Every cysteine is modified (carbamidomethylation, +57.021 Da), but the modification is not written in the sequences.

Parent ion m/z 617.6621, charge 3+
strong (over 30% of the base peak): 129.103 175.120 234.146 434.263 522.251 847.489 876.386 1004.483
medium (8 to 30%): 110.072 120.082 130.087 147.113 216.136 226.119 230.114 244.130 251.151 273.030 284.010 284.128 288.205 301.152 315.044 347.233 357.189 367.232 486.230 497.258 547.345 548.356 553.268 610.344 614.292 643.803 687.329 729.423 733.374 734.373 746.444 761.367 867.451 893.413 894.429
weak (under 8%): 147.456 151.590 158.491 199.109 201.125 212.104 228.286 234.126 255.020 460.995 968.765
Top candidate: AEREQFDKTQAISISK, 0.99
Chemical formula: C79H131N23O28
Calculated mass: 1849.9534 Da
Explained intensity: 65%
Backbone bonds with an ion: 12 of 15
Measured neutral mass: 1849.964 Da
Peak identities: 120.082 imm(F), 129.103 y1-H2O, 130.087 y1-NH3, 147.113 y1, 201.125 int IS, 212.104 int TQ-H2O, 216.136 y2-H2O, 230.114 int TQ, 234.146 y2, 244.130 int DK, 301.152 int TQA, 347.233 y3, 357.189 b3, 434.263 y4, 486.230 b4, 547.345 y5, 553.268 b9++, 610.344 y11-H2O++, 614.292 b5, 729.423 y7-NH3, 746.444 y7, 761.367 b6, 847.489 y8, 876.386 b7, 1004.483 b8

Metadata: The biological material was derived from Homo sapiens. These are HCD spectra.